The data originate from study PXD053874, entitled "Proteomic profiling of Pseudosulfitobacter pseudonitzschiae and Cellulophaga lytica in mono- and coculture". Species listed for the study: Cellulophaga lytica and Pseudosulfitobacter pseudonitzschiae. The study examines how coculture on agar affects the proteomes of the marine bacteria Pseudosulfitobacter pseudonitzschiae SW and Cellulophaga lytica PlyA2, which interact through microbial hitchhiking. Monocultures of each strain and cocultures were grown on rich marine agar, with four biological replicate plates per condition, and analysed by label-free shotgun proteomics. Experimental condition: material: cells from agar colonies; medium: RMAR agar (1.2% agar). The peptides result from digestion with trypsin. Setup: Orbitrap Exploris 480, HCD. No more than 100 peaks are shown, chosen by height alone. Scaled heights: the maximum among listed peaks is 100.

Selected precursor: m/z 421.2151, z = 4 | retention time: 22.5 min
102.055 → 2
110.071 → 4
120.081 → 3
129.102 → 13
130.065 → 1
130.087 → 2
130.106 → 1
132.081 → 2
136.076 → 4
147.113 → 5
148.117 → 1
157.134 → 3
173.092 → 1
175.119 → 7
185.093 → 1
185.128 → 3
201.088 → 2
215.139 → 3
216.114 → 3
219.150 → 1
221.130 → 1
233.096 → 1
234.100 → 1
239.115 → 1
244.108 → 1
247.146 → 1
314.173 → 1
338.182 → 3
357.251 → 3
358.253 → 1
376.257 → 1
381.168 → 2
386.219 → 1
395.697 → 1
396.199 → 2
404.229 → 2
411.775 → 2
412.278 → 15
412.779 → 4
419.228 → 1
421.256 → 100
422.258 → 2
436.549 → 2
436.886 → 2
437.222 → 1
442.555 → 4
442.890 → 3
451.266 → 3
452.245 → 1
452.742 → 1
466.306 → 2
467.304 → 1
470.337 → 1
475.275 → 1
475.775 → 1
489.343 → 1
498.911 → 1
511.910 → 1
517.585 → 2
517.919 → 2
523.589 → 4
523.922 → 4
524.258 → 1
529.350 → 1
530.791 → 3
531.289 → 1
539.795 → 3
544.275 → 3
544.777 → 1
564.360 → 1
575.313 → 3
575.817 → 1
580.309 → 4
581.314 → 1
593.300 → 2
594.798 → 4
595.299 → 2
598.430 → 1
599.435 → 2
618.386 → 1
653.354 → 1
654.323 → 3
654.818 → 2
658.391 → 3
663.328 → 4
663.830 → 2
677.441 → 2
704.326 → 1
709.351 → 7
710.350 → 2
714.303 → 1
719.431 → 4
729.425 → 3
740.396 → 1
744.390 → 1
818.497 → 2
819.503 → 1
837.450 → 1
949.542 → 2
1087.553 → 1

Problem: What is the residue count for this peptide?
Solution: Residue count: 13.

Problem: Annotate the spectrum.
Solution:
ion	m/z
y1	175.119
y2	338.182
y3	451.266
y4	580.309
y5	709.351
y6	837.450
y6^2	419.228
y8	1087.553
y8^2	544.275
y9^2	594.798
y10^2	663.328
y10^3	442.555
y12^3	523.589
y10-H2O^2	654.323
int GWH	381.168
immonium E	102.055
immonium H	110.071
immonium Y	136.076
y10^3+i	442.890
y12^3+i	523.922
y12^3+2i	524.258
y8^2+i	544.777
y4+i	581.314
y9^2+i	595.299
y10-H2O^2+i	654.818
y10^2+i	663.830
y5+i	710.350

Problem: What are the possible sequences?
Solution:
- IGWHTSYKEEIYR [99%]

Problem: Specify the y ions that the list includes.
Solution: y1, y2, y3, y4, y5, y6, y8, y9, y10 and y12.